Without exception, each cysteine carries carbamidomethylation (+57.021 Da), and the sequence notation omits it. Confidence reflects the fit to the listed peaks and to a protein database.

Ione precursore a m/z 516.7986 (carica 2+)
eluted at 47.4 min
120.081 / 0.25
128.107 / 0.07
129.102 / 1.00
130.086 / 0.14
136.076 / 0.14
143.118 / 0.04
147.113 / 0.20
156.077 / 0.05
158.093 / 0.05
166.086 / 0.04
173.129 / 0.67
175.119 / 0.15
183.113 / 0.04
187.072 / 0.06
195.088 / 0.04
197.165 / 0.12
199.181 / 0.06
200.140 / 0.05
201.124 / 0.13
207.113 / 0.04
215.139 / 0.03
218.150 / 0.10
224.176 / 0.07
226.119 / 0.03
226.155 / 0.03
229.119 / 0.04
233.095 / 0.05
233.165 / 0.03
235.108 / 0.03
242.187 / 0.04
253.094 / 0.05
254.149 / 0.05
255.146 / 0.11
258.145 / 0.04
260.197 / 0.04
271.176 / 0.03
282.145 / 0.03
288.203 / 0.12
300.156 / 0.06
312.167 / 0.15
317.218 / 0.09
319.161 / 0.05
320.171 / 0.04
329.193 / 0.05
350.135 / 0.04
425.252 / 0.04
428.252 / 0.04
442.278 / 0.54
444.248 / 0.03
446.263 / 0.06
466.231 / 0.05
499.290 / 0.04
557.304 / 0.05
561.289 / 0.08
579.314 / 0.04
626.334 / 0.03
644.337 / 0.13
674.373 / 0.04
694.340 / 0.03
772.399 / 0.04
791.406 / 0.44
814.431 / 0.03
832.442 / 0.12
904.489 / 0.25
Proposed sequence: KLFSDIGPR [0.99]
Formula: C47H77N13O13
Calculated monoisotopic mass: 1031.5764 Da
Precursor error: +6.1 ppm
Share of listed intensity explained: 35%
Bond coverage: 7 of 8
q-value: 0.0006
Source protein: Large ribosomal subunit protein bL17 (rplQ, Q73PK7)
Peak labels: 120.081 (imm. F); 158.093 (y1-17); 175.119 (y1); 224.176 (b2-18); 242.187 (b2); 255.146 (y2-17); 312.167 (y3-17); 329.193 (y3); 350.135 (internal FSD); 425.252 (y4-17); 442.278 (y4); 557.304 (y5); 644.337 (y6); 791.406 (y7); 904.489 (y8)
Likely interfering peptide: SIGTIDEGLK (2+), giving 147.113 (y1); 201.124 (b2); 258.145 (b3); 260.197 (y2); 317.218 (y3); 446.263 (y4); 561.289 (y5); 674.373 (y6); 832.442 (y8)

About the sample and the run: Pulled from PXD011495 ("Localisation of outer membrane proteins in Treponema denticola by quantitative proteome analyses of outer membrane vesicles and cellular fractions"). The biological source of the sample is Treponema denticola ATCC 35405. Experimental condition: strain: ATCC 35405. Protease used: trypsin. Fragment spectra were generated by HCD and measured on Q Exactive.